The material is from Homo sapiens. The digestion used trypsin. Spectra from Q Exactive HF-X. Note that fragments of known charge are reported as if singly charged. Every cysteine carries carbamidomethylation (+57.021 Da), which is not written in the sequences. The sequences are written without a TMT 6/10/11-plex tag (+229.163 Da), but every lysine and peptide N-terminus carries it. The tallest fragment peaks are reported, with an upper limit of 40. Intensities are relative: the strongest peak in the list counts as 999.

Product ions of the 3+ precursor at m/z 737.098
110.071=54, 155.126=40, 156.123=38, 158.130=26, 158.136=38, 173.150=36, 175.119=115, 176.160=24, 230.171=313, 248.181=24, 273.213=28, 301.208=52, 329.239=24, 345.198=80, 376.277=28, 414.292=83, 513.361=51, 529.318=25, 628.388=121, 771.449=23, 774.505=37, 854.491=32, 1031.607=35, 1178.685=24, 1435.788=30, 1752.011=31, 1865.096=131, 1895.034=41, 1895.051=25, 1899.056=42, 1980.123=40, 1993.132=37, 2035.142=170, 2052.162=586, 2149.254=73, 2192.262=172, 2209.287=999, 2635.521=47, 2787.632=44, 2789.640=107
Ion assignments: 2209.287 is precursor; 230.171 is whole tag; 1865.096 is y11; 175.119 is y1; 345.198 is b1; 774.505 is y4; 1031.607 is y6; 1752.011 is y10; 1435.788 is b8; 1178.685 is b6
Hits:
- DLSFKEQELKER - 90%
Modified residues: only the fixed ones
Formula: C90[13C]12H168N21[15N]3O29
Calculated mass: 2208.2723 Da
Matched intensity: 46%
Bonds covered: 5 of 11
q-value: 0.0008
Species: Homo sapiens